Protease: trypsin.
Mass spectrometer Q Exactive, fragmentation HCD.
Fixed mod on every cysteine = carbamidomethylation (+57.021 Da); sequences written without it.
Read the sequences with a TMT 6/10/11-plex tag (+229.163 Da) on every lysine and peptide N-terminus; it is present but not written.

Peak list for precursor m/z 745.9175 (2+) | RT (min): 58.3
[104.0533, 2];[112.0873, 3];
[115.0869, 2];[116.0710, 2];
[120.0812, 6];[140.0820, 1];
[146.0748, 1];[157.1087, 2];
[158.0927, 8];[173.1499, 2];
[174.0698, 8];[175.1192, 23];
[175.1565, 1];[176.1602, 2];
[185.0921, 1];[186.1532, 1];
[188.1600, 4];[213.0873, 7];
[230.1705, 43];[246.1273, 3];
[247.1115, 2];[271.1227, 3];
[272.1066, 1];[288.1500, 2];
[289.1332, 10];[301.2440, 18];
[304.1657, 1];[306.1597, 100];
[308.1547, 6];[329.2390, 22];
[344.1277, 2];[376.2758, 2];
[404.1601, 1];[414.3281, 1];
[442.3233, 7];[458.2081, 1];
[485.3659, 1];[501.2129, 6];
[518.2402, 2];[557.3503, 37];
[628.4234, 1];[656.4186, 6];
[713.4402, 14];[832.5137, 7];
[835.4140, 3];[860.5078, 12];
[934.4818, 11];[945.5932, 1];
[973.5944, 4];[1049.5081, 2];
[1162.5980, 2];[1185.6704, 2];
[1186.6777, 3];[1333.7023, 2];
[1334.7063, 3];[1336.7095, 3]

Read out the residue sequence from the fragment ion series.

Since the precursor at m/z 745.9175 has charge 2+, its neutral mass is 1489.820 Da.

y series | from C-terminus | start H2O + H+ (19.018):
y1 175.1192: +156.1014 = R
y2 306.1597: +131.0405 = M
y4 518.2402: +212.0805 = a mass that would fit D + P
y? 835.4140: +317.1738 = an unassigned stretch
y? 934.4818: +99.0678 = V
y? 1049.5081: +115.0263 = D
y? 1162.5980: +113.0899 = L/I
From the final y ion to the whole peptide (MH+): 328.23 = V with the terminal +229.16

b ladder, read from the N-terminal end, beginning with a proton (1.007):
b1 329.2390: +328.2317 = V with the terminal +229.16
b2 442.3233: +113.0843 = L/I
b3 557.3503: +115.0270 = D
b4 656.4186: +99.0683 = V
b5 713.4402: +57.0216 = G
b6 860.5078: +147.0676 = F
b7 973.5944: +113.0866 = L/I
b9 1185.6704: +212.0760 = a mass that would fit D + P
Last b ion to whole peptide (MH+, less water): 287.15 = a mass that would fit M + R, or T + W

From these steps alone: VLDVGFL<212.0760>MR. Each L may be isoleucine.

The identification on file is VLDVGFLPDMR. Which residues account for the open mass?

- PD: calculated 212.080, observed 212.0760
Calculated mass 1489.817 Da; observed 1489.820 Da.

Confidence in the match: 99%
Labelled peaks: 104.0533 (immonium M), 112.0873 (immonium R-NH3), 120.0812 (immonium F), 157.1087 (y1-H2O), 158.0927 (y1-NH3), 175.1192 (y1), 185.0921 (int(PD-CO)), 213.0873 (int(PD)), 230.1705 (tag ion), 288.1500 (y2-H2O), 289.1332 (y2-NH3), 301.2440 (a1), 304.1657 (int(VGF)), 306.1597 (y2), 329.2390 (b1), 344.1277 (int(PDM)), 404.1601 (y3-NH3), 414.3281 (a2), 442.3233 (b2), 501.2129 (y4-NH3), 518.2402 (y4), 557.3503 (b3), 628.4234 (a4), 656.4186 (b4), 713.4402 (b5), 832.5137 (a6), 835.4140 (y7), 860.5078 (b6), 934.4818 (y8), 945.5932 (a7), 973.5944 (b7), 1049.5081 (y9), 1162.5980 (y10), 1185.6704 (b9), 1186.6777 (b9 13C)